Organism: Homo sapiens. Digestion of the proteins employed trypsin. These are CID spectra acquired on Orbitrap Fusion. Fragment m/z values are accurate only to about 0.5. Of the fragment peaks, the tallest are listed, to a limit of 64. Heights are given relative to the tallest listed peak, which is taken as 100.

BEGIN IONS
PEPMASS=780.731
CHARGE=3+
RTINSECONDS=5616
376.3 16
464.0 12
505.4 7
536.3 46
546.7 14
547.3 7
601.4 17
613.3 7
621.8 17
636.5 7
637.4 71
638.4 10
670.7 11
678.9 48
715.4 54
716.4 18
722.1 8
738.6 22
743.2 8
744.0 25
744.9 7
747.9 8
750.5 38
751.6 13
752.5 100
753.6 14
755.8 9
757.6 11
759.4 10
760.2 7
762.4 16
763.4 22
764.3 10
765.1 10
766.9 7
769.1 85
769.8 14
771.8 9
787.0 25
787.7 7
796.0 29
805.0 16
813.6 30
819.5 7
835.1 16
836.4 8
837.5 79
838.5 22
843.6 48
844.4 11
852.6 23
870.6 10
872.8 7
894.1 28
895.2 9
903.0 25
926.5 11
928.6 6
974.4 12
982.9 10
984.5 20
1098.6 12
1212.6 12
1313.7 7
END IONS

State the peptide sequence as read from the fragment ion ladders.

A neutral mass of 2339.171 Da follows from the precursor at m/z 780.731 with charge 3+.

y ladder, read from the C-terminal end, beginning with water plus a proton (19.018):
y1 376.3: +357.3 = K(+229.16)
y2 536.3: +160.0 = C(+57.02)
y3 637.4: +101.1 = T
y4 750.5: +113.1 = L/I
y5 837.5: +87.0 = S
y6 984.5: +147.0 = F
y7 1098.6: +114.1 = N
y8 1212.6: +114.0 = N
y9 1313.7: +101.1 = T
The gap from the last y ion to the whole peptide (MH+) is 1026.5, which corresponds to an unread stretch

Start at 1.007 (a proton) and follow the b series from the N-terminus:
b? 601.4: +600.4 = an unread stretch
b? 715.4: +114.0 = N
b? 926.5: +211.1 = maybe N + P; order not shown

The complement of y 1313.7 lies 101.0 from b 926.5: T

What the steps support is [gap 600.4]N[gap 211.1]TTNNFSLTC(+57.02)K(+229.16); they leave the rest open. Read L as L or I.

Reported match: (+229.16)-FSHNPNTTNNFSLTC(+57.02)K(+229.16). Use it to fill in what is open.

(+229.16)-FSH weighs 600.322, for the gap of 600.4.
PN weighs 211.096, for the gap of 211.1.
Total: 2339.173 Da calculated, 2339.171 Da from the precursor.

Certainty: very high
Annotation: 376.3 = y(1) | 536.3 = y(2) | 637.4 = y(3) | 750.5 = y(4) | 837.5 = y(5) | 984.5 = y(6) | 1098.6 = y(7) | 1212.6 = y(8) | 1313.7 = y(9) | 765.1 = y(11)++ | 813.6 = y(12)++ | 870.6 = y(13)++ | 601.4 = b(3) | 715.4 = b(4) | 926.5 = b(6) | 464.0 = b(6)++ | 621.8 = b(9)++ | 678.9 = b(10)++ | 752.5 = b(11)++ | 796.0 = b(12)++ | 852.6 = b(13)++ | 903.0 = b(14)++ | 819.5 = y(5)-H2O | 787.0 = b(12)-H2O++ | 843.6 = b(13)-H2O++ | 894.1 = b(14)-H2O++ | 982.9 = b(15)++ or y(15)++ | 638.4 = y(3) isotope | 716.4 = b(4) isotope | 751.6 = y(4) isotope | 838.5 = y(5) isotope